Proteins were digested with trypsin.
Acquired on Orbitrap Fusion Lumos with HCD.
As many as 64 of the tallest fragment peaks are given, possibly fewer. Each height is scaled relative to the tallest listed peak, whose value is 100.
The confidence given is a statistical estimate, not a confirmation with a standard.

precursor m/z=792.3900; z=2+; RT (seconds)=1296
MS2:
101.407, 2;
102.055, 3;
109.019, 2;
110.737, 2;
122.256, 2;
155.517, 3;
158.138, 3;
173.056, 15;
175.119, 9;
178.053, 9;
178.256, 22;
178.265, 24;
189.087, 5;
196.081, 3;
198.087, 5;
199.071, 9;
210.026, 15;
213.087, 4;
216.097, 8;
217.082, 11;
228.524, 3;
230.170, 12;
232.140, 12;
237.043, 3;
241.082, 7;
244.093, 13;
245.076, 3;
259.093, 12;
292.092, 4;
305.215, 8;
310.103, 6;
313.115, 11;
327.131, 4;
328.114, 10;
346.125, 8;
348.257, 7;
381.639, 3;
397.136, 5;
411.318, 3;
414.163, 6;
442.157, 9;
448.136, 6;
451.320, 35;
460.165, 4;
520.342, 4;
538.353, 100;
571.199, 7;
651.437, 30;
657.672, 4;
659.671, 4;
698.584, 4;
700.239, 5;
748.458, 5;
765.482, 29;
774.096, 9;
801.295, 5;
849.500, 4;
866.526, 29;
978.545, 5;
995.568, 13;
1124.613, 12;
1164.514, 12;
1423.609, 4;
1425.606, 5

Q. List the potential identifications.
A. {"DGASEEETNLSK(tmtpro)": "confident"}

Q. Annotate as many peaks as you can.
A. {"102.06": "immonium E", "173.06": "b2", "189.09": "int SE-CO", "199.07": "int SE-H2O", "216.10": "a3", "217.08": "int SE", "241.08": "int EE-H2O", "244.09": "b3", "259.09": "int EE", "305.22": "intact tag", "313.12": "b4-H2O", "328.11": "int SEE-H2O", "346.13": "int SEE", "442.16": "b5-H2O", "451.32": "y1", "460.17": "b5", "520.34": "y2-H2O", "538.35": "y2", "571.20": "b6-H2O", "651.44": "y3", "700.24": "b7-H2O", "748.46": "y4-NH3", "765.48": "y4", "801.30": "b8-H2O", "849.50": "y5-NH3", "866.53": "y5", "978.55": "y6-NH3", "995.57": "y6", "1124.61": "y7"}

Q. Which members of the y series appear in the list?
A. y1, y2, y3, y4, y5, y6 and y7.

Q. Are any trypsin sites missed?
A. No site was missed.

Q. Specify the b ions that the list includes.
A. b2, b3 and b5.

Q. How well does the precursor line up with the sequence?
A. Against the calculated m/z of 792.3896, the error is +0.5 ppm.